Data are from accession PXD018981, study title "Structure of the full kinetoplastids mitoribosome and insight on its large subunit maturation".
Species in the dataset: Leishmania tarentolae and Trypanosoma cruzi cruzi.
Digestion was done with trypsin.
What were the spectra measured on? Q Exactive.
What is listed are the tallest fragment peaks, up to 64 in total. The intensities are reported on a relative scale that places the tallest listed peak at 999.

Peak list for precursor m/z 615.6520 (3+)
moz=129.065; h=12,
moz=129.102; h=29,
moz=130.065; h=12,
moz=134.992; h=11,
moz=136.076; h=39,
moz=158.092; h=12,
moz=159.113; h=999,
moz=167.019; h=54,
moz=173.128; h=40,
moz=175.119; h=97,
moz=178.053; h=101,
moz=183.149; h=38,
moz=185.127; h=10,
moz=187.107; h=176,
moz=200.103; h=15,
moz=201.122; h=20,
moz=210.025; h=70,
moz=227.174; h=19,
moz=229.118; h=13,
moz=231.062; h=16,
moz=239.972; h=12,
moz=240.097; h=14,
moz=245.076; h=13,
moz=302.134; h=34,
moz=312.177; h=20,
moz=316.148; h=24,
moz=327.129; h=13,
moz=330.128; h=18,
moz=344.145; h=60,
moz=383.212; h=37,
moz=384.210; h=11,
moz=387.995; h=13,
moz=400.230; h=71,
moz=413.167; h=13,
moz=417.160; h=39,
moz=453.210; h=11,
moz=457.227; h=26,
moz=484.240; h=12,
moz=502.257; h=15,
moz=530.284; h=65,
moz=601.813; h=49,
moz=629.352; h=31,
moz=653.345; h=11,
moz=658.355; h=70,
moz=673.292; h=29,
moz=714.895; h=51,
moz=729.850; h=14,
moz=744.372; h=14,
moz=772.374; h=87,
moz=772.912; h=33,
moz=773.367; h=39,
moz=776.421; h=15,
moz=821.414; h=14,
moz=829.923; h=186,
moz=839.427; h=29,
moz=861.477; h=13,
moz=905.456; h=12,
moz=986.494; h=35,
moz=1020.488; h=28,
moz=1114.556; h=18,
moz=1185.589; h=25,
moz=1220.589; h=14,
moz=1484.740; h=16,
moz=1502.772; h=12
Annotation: y1-NH3 158.092 | a2 159.113 | y1 175.119 | int(LA) 185.127 | b2 187.107 | int(AQ) 200.103 | int(DL-CO) 201.122 | int(LL) 227.174 | int(DL) 229.118 | int(DD) 231.062 | b3 302.134 | int(VDD) 330.128 | int(DDL) 344.145 | y3 400.230 | b4 417.160 | int(WNR) 457.227 | y9++ 601.813 | y5-NH3 653.345 | y10++ 658.355 | y11++ 714.895 | y13-NH3++ 821.414 | y13++ 829.923 | y6-NH3 839.427 | y7-NH3 986.494 | y8-NH3 1114.556 | y9-NH3 1185.589
Candidate peptides:
* SVDDLLAQFWNRPQR [99%]
Formula: C82H125N25O24
Monoisotopic mass: 1843.9329 Da
Precursor mass error: +0.7 ppm
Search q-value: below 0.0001
Protein match: Uncharacterized protein (LtaPh_2710600, A0A640KKI3)
Organism: Leishmania tarentolae
Precursor neutral mass: 1843.934 Da